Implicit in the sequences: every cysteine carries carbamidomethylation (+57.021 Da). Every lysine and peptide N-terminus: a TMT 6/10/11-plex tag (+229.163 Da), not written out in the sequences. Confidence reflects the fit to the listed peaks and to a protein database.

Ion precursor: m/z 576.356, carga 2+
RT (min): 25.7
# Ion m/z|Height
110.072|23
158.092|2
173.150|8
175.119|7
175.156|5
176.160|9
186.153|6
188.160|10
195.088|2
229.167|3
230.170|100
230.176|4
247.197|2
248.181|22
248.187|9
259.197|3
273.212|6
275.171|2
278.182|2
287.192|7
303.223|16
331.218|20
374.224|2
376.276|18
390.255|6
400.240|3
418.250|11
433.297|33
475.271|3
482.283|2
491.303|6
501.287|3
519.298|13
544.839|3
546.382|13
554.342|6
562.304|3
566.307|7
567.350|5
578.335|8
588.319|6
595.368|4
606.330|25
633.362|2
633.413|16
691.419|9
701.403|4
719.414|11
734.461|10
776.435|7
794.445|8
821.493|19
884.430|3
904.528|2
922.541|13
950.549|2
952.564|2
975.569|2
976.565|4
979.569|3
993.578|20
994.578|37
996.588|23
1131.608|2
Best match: TSTSLGK
Estimated confidence: very strong
Runners-up: none found
Mods: only the fixed ones | Chemical formula: C44[13C]8H92N10[15N]2O16 | Protein match: Specifically androgen-regulated gene protein (SARG, Q9BW04) | Position in protein: 505-511 | Taxon: Homo sapiens | Neutral mass: 1150.697 Da
Marked peaks: intact tag (230.170) | a1 (303.223) | b1 (331.218) | y1 (376.276) | a2 (390.255) | b2-18 (400.240) | b2 (418.250) | y2 (433.297) | a3 (491.303) | b3-18 (501.287) | b3 (519.298) | y3 (546.382) | prec-18(2+) (567.350) | a4 (578.335) | b4-18 (588.319) | b4 (606.330) | y4 (633.413) | a5 (691.419) | b5-18 (701.403) | b5 (719.414) | y5 (734.461) | b6 (776.435) | y6 (821.493)

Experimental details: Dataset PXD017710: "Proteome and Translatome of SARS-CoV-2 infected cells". The sample derives from Homo sapiens. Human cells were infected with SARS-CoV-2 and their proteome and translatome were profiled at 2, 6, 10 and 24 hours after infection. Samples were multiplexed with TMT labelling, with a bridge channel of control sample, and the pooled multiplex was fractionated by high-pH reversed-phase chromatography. Experimental condition: run type: fraction series; material: cells; fraction: 5. The protein sample was treated with trypsin for digestion. How were the spectra acquired? On Q Exactive HF, using HCD.